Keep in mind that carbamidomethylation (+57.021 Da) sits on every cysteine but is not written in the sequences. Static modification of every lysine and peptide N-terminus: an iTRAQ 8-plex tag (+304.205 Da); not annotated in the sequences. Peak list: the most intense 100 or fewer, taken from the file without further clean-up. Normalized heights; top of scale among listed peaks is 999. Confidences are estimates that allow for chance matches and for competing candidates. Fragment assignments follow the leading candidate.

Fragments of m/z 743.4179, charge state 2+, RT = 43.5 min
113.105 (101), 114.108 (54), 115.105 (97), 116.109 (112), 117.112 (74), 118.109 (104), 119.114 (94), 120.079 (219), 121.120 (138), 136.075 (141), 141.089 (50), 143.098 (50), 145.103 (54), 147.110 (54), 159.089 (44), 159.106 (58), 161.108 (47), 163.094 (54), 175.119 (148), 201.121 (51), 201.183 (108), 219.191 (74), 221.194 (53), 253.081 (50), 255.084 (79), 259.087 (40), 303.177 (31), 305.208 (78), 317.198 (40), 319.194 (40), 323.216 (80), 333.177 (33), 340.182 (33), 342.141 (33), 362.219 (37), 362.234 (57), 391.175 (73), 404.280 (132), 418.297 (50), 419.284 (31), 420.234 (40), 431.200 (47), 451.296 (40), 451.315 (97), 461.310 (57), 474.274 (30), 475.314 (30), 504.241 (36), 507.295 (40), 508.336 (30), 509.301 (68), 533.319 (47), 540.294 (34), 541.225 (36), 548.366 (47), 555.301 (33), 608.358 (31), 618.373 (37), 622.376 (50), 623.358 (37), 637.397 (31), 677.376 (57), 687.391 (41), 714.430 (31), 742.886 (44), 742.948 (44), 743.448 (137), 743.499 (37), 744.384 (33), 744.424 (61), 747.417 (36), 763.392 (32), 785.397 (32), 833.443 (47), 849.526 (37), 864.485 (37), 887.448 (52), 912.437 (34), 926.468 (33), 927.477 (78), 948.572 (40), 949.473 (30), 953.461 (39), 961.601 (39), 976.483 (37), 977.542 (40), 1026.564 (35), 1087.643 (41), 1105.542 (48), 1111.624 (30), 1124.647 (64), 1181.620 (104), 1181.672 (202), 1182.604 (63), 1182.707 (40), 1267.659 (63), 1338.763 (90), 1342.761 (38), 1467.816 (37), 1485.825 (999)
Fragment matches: 175.12 -> y(1) +R | 977.54 -> y(8) | 362.23 -> b(1) +G | 509.30 -> b(2) +F | 948.57 -> b(6) | 1485.83 -> precursor | 113.11 -> reporter | 114.11 -> reporter | 115.11 -> reporter | 116.11 -> reporter | 117.11 -> reporter | 118.11 -> reporter | 119.11 -> reporter | 121.12 -> reporter
Leading candidate: GFLINVFSER - probable
Modifications: only the fixed ones
Molecular formula: C62[13C]7H108N17[15N]O18
Calculated monoisotopic mass: 1484.8294 Da
Matched intensity: 31%
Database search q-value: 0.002
Neutral mass: 1484.821 Da

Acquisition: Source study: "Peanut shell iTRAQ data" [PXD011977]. The analysed material came from Arachis hypogaea. Proteins were proteolysed with trypsin. The instrument was TripleTOF 5600.